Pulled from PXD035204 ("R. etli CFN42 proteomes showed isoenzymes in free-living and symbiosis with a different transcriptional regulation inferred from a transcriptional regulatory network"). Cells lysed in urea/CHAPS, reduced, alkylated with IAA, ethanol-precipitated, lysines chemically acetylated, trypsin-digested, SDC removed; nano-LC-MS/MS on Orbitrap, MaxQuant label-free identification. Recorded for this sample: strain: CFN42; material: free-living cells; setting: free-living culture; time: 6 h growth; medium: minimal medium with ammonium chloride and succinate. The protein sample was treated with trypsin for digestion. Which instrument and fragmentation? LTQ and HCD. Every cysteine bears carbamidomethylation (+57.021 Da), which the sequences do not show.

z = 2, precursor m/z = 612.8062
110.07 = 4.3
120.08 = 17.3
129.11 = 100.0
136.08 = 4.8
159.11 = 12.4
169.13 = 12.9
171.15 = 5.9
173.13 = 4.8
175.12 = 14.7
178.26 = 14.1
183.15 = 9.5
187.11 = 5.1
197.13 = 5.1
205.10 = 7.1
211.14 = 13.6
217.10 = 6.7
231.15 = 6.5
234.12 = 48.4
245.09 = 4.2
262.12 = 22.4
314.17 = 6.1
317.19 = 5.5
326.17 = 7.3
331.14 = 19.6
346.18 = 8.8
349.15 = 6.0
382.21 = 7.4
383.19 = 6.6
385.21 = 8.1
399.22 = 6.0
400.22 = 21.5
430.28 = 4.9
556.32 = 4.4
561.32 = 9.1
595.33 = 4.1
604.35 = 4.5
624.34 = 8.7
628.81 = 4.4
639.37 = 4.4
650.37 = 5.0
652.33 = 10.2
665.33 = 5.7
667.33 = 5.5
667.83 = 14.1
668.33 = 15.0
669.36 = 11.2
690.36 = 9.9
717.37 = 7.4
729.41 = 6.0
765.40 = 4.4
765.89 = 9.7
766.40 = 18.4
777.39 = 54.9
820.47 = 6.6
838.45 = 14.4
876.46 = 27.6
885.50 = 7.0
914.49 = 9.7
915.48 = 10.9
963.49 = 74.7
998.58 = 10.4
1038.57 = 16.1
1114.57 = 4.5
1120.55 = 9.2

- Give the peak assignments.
  y1	175.12
y3	317.19
y4	430.28
y5	561.32
y6	690.36
y7	777.39
y8	876.46
y9	963.49
b2	262.12
b3	349.15
b2-NH3	245.09
b3-H2O	331.14
a2	234.12
imm. F	120.08

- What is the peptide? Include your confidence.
  NFSVSEMLAAR
Certainty: very high, 99%
Lower-ranked matches: none in contention

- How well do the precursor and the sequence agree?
  By calculation the m/z is 612.8057, which means an error of +0.8 ppm.

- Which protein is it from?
  Probable branched-chain-amino-acid aminotransferase (RHE_CH01953, Q2K8U7), residues 230 to 240.

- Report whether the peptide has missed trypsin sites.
  No, none.